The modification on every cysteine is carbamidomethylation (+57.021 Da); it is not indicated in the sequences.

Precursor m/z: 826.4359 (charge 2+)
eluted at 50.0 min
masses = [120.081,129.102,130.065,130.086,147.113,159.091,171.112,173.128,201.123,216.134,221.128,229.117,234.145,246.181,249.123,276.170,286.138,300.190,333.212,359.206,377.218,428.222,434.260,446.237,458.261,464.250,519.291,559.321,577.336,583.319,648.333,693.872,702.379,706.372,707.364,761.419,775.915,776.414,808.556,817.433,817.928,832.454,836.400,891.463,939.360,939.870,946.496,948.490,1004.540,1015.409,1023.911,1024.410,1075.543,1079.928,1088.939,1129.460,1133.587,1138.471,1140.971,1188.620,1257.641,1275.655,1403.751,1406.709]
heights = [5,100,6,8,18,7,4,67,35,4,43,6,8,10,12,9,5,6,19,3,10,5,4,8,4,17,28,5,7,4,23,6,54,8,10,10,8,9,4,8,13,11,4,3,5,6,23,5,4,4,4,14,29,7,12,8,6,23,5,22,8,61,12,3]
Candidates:
1. TFKSLENAIEWSVK (0.99)
Elemental formula: C76H118N18O23; Theoretical neutral mass: 1650.8617 Da; Mass error: -2.7 ppm; Precursor neutral mass: 1650.857 Da; Stretches of unproven order: none
Ions assigned: 129.102: y1-H2O; 173.128: internal-SL-CO; 1275.655: y11; 702.379: y12++; 221.128: a2; 201.123: internal-SL; 1075.543: y9; 519.291: y4; 946.496: y8; 648.333: y5; 1188.620: y10; 333.212: y3; 147.113: y1; 464.250: b4; 817.928: p-NH3++; 1403.751: y12; 249.123: b2; 832.454: y7; 246.181: y2; 761.419: y6; 377.218: b3; 276.170: internal-FK; 776.414: y13++ iso1; 775.915: y13++; 1257.641: y11-H2O; 817.433: p-H2O++; 706.372: b6; 130.086: y1-NH3; 159.091: imm(W); 577.336: b5; 1133.587: b10; 693.872: y12-NH3++; 120.081: imm(F); 559.321: b5-H2O; 216.134: internal-KS; 458.261: internal-KSLE; 1004.540: b9; 891.463: b8; 359.206: b3-H2O

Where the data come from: Sample from Homo sapiens. Proteins were subjected to digestion with trypsin. Fragmentation technique: HCD.